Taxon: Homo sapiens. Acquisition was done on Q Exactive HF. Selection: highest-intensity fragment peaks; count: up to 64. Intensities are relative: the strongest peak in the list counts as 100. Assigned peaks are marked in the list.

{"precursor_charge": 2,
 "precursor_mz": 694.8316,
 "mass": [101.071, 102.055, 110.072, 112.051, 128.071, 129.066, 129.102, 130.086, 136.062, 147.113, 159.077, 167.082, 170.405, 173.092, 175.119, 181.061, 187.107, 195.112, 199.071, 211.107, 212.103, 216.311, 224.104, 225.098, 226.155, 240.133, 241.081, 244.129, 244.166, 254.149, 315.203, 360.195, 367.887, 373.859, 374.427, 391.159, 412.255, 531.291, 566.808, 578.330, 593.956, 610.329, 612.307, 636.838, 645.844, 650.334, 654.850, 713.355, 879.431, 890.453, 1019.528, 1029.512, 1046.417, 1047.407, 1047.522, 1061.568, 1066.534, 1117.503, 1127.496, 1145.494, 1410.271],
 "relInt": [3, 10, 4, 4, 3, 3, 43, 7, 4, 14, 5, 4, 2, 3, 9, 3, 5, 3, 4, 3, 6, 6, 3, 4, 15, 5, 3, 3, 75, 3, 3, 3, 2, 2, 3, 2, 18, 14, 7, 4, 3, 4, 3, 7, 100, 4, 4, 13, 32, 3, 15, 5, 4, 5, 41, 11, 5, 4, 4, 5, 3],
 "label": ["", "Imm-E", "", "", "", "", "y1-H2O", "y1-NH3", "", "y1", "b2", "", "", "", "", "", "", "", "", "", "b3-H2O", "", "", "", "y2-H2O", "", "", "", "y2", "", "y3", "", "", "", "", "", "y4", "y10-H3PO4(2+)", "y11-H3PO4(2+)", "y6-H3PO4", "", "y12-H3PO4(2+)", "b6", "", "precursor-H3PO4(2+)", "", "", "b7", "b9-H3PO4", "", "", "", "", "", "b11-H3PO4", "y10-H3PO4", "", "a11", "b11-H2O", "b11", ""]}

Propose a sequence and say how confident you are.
{"ASAPERTPS(+79.97)PAPK": "almost certain"}

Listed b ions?
b2, b6, b7 and b11.

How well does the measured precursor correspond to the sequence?
Since the calculated m/z is 694.8321, the error works out to -0.8 ppm.